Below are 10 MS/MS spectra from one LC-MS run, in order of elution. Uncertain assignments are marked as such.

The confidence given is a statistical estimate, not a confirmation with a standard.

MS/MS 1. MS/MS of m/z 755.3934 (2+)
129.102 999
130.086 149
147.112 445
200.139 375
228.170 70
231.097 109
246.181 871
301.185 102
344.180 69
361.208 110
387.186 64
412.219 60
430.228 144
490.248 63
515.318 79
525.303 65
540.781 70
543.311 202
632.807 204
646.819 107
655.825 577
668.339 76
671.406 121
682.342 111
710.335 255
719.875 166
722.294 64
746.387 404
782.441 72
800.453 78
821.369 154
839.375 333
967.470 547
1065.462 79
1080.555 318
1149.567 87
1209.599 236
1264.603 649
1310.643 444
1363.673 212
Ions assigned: 147.112 y1 +K, 246.181 y2 +V, 361.208 y3 +D, 490.248 y4 +E, 710.335 y6 +GY, 839.375 y7 +E, 967.470 y8 +K, 1080.555 y9 +I, 540.781 y9²⁺, 1209.599 y10 +E, 1310.643 y11 +T, 655.825 y11²⁺, 719.875 y12²⁺ +K, 200.139 b2 +AK, 301.185 b3 +T, 430.228 b4 +E, 543.311 b5 +I, 671.406 b6 +K, 800.453 b7 +E, 1149.567 b10 +GYE, 1264.603 b11 +D, 632.807 b11²⁺, 1363.673 b12 +V, 682.342 b12²⁺, 129.102 y1-H2O, 130.086 y1-NH3, 228.170 y2-H2O, 344.180 y3-NH3, 821.369 y7-H2O, 646.819 y11-H2O²⁺, 412.219 b4-H2O, 525.303 b5-H2O, 782.441 b7-H2O, 515.318 a5, 746.387 precursor-H2O²⁺, 231.097 internal TE
Peptide call: AKTEIKEGYEDVK
Assignment confidence: 0.99
PTMs: none
Calculated monoisotopic mass: 1508.7722 Da
Mass error: +0.0 ppm
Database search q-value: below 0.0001

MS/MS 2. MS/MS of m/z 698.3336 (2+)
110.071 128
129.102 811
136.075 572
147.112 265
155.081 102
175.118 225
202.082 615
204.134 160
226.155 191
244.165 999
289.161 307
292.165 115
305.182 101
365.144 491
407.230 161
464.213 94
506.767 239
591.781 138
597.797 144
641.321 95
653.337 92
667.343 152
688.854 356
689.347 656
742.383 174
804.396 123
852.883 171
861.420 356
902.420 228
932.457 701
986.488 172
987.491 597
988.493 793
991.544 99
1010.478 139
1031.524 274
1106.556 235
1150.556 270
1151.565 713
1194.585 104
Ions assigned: 147.112 y1 +K, 204.134 y2 +G, 305.182 y3 +T, 667.343 y6 +NFT, 804.396 y7 +H, 861.420 y8 +G, 932.457 y9 +A, 1031.524 y10 +V, 1194.585 y11 +Y, 597.797 y11²⁺, 202.082 b2 +SN, 365.144 b3 +Y, 464.213 b4 +V, 129.102 y1-H2O, 110.071 imm. H, 136.075 imm. Y
Peptide call: SNYVAGHNFTTGK
Assignment confidence: 0.99
PTMs: none
Calculated monoisotopic mass: 1394.6579 Da
Mass error: -3.7 ppm
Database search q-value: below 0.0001

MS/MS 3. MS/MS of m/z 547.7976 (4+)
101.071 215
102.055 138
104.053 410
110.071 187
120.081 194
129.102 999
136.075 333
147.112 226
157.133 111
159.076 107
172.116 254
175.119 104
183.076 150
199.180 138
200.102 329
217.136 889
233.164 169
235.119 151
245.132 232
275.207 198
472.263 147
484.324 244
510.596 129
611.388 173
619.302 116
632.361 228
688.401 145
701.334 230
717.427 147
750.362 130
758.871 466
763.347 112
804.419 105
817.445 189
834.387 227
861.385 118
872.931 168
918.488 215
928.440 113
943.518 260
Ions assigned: 175.119 y1 +R, 717.427 y6, 943.518 y8 +PE, 472.263 y8²⁺, 199.180 a2, 101.071 imm. Q, 102.055 imm. E, 110.071 imm. H
Peptide call: LLHVEHVTSTQPESDIKVR
Assignment confidence: 0.60
Could also be: none of these, 0.40
Looks chimeric with: KLIQQITEGIQDKK, 3+, precursor 547.99. Ions: 147.112 y1, 275.207 y2, 611.388 b5, 688.401 y6, 817.445 y7, 918.488 y8

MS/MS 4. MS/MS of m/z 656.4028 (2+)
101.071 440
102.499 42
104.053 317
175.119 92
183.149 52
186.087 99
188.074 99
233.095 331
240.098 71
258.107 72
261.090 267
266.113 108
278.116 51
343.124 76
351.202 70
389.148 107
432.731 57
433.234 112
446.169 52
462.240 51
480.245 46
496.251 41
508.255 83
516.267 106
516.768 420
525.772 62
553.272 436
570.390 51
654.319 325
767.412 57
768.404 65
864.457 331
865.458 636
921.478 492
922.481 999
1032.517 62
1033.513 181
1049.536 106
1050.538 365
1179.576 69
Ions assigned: 570.390 y5, 101.071 imm. Q
Peptide call: TATNQLLPVVKK
Assignment confidence: 0.60
Could also be: none of these, 0.40
Looks chimeric with: MEQGPLTGSYAR, 2+, precursor 655.31. Ions: 175.119 y1, 261.090 b2, 389.148 b3, 446.169 b4, 496.251 y4, 553.272 y5, 654.319 y6, 864.457 y8, 921.478 y9, 1049.536 y10

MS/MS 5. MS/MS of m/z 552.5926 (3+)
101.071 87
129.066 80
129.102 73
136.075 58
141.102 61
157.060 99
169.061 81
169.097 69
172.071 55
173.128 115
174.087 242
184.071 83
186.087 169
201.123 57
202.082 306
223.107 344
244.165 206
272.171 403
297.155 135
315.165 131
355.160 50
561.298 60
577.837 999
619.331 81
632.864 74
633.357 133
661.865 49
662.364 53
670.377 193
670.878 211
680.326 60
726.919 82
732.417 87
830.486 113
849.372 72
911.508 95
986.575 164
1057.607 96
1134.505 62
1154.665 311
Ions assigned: 272.171 y2 +PR, 223.107 a2, 136.075 imm. Y
Peptide call: SYDVAPHALAEDDPR
Assignment confidence: 0.60
Could also be: none of these, 0.40
Looks chimeric with: NSIGQPAGVIRPGYPK, 3+, precursor 551.97. Ions: 202.082 b2, 244.165 y2, 315.165 b3, 830.486 y7, 986.575 y9, 1154.665 y11

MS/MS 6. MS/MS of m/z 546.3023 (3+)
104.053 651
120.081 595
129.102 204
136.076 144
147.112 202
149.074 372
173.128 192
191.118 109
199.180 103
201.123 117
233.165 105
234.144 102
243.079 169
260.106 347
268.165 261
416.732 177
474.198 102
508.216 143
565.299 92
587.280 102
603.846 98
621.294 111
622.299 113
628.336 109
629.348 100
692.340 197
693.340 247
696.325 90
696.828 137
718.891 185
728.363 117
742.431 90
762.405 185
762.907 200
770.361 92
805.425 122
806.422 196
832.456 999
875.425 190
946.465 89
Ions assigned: 147.112 y1 +K, 234.144 y2 +S, 603.846 y10²⁺, 718.891 y12²⁺ +TE, 762.405 y13²⁺ +S, 201.123 b2 +LS, 129.102 y1-H2O, 173.128 a2, 136.076 imm. Y, 762.907 y13²⁺ 13C
Peptide call: LSTELIADRYQLSK
Assignment confidence: 0.90
PTMs: none
Calculated monoisotopic mass: 1635.8832 Da
Mass error: +1.2 ppm
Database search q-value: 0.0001

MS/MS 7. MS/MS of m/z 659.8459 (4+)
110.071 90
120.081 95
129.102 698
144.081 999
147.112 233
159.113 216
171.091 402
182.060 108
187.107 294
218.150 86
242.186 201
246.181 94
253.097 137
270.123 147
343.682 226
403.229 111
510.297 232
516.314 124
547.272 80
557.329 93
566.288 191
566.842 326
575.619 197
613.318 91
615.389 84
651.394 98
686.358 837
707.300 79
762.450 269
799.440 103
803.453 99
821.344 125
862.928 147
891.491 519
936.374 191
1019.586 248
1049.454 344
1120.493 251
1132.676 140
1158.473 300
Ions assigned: 686.358 y7, 343.682 y7²⁺, 799.440 y8 +I, 862.928 b15²⁺, 575.619 b15³⁺, 613.318 b16³⁺ +L, 110.071 imm. H
Peptide call: IDKLEGMKENVIC[Carbamidomethyl]GHLIPAGTGQR
Assignment confidence: 0.60
Could also be: none of these, 0.40
Looks chimeric with: SVLKEFVLANAK, 2+, precursor 659.89. Ions: 147.112 y1, 187.107 b2, 218.150 y2, 403.229 y4, 516.314 y5, 557.329 b5, 762.450 y7, 891.491 y8, 1019.586 y9, 1132.676 y10

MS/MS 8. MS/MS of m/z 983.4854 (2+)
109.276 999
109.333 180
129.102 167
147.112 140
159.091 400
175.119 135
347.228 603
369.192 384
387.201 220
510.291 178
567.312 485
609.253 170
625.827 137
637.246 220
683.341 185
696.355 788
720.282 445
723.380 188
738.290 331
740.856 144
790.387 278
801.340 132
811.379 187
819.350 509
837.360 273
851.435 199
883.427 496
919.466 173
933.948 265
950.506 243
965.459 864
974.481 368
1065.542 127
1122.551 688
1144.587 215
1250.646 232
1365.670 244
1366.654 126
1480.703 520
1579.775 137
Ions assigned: 175.119 y1 +R, 723.380 y6, 851.435 y7 +Q, 950.506 y8 +V, 1065.542 y9 +D, 1122.551 y10 +G, 1250.646 y11 +K, 625.827 y11²⁺, 1365.670 y12 +D, 683.341 y12²⁺, 1480.703 y13 +D, 740.856 y13²⁺, 1579.775 y14 +V, 790.387 y14²⁺, 883.427 y15²⁺ +W, 933.948 y16²⁺ +T, 387.201 b3 +VTW, 369.192 b3-H2O, 974.481 precursor-H2O²⁺, 159.091 imm. W
Peptide call: VTWVDDKGDVQTNLGYR
Assignment confidence: 0.99
PTMs: none
Calculated monoisotopic mass: 1964.9592 Da
Mass error: -1.5 ppm
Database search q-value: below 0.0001

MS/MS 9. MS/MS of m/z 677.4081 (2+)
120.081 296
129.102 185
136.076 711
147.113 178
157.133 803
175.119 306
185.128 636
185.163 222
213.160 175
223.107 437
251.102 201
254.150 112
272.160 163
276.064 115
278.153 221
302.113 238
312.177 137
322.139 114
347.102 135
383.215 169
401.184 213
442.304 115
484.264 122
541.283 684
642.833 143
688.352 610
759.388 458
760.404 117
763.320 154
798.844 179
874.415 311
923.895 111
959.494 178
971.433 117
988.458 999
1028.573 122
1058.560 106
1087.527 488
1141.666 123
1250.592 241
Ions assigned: 147.113 y1 +K, 442.304 y4 +PVV, 1028.573 y10, 1141.666 y11 +L, 213.160 b2 +VI, 129.102 y1-H2O, 185.163 a2
Peptide call: VILNNTGSLPVVK
Assignment confidence: 0.90
PTMs: none
Calculated monoisotopic mass: 1352.8028 Da
Mass error: -0.8 ppm
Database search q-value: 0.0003
Protein's organism: Bacteroides intestinalis
Looks chimeric with: LASYADC[Carbamidomethyl]YVNDAFGTAHR, 3+, precursor 677.64. Ions: 175.119 y1, 185.128 b2, 272.160 b3, 312.177 y2, 383.215 y3, 484.264 y4, 541.283 y5, 688.352 y6, 759.388 y7, 874.415 y8, 988.458 y9, 1087.527 y10, 1250.592 y11

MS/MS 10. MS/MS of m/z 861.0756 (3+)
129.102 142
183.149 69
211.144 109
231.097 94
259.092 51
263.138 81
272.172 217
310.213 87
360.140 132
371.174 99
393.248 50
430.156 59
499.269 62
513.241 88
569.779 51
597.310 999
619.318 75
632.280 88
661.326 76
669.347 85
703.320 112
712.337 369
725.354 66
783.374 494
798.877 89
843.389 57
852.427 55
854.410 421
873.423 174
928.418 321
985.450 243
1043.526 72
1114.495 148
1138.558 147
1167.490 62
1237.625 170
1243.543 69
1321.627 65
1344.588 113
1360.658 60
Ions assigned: 272.172 y2 +PR, 597.310 y5 +PNN, 712.337 y6 +D, 783.374 y7 +A, 854.410 y8 +A, 985.450 y9 +M, 1114.495 y10 +E, 1243.543 y11 +E, 1344.588 y12 +T, 430.156 b4, 928.418 b8, 513.241 b9²⁺ +P, 1138.558 b10 +L, 569.779 b10²⁺, 1237.625 b11 +V, 619.318 b11²⁺, 798.877 b14²⁺ +TEE, 661.326 b12-NH3²⁺, 725.354 b13-H2O²⁺, 183.149 internal IP-CO, 211.144 internal IP, 231.097 internal TE, 259.092 internal EE, 310.213 internal PLV, 360.140 internal TEE, 371.174 internal PC[Carbamidomethyl]I, 499.269 internal KPC[Carbamidomethyl]I, 669.347 internal PLVTEE
Peptide call: GNEEKPC[Carbamidomethyl]IPLVTEEMAADPNNPR
Assignment confidence: 0.99
PTMs: carbamidomethylation on C7
Calculated monoisotopic mass: 2580.1948 Da
Mass error: +3.9 ppm
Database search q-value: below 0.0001
Protein's organism: Bacteroides intestinalis

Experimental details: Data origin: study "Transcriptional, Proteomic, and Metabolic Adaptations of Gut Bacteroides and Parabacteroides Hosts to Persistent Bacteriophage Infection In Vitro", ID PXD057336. Digested with trypsin. These are HCD spectra acquired on Orbitrap Exploris 480.